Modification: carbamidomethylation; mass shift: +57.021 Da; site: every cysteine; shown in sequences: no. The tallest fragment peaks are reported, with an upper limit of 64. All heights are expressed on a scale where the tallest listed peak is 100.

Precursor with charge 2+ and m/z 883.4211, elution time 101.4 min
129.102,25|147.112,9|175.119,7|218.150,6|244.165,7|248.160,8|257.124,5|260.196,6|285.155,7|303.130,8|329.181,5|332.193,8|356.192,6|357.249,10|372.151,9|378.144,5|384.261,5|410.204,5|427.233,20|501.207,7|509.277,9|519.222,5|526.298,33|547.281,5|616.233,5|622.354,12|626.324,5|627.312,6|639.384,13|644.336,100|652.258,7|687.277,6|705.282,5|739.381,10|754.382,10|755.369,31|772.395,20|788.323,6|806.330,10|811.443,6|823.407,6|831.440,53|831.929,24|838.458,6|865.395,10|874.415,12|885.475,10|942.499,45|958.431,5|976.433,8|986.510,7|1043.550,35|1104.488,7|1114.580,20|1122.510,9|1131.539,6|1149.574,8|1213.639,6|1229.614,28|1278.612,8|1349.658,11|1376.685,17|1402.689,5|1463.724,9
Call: GSGTSFDATGIQPSQNAK (prob. 0.99)
PTMs: none
Precursor error: -0.1 ppm
Bonds covered: 13 of 17
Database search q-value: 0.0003
Observed mass: 1764.828 Da
Termini: one end was not made by the enzyme
Peak identities: 644.336 -> y6, 942.499 -> y9, 1043.550 -> y10, 755.369 -> y7-NH3, 1229.614 -> y12, 129.102 -> y1-H2O, 1114.580 -> y11, 772.395 -> y7, 1376.685 -> y13, 874.415 -> precursor-H2O²⁺, 754.382 -> y7-H2O, 885.475 -> y8, 806.330 -> b9-H2O, 147.112 -> y1, 372.151 -> b5-H2O, 1463.724 -> y14, 1122.510 -> b12, 303.130 -> b4, 332.193 -> y3, 976.433 -> b11-H2O, 1104.488 -> b12-H2O, 652.258 -> b7, 218.150 -> y2, 627.312 -> y6-NH3, 519.222 -> b6-H2O, 705.282 -> b8-H2O, 626.324 -> y6-H2O, 547.281 -> y5

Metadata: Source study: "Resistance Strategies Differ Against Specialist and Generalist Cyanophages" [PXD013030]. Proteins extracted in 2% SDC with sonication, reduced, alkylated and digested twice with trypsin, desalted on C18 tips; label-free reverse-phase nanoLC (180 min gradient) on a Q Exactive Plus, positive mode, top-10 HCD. The digestion used trypsin. Fragmentation type: HCD.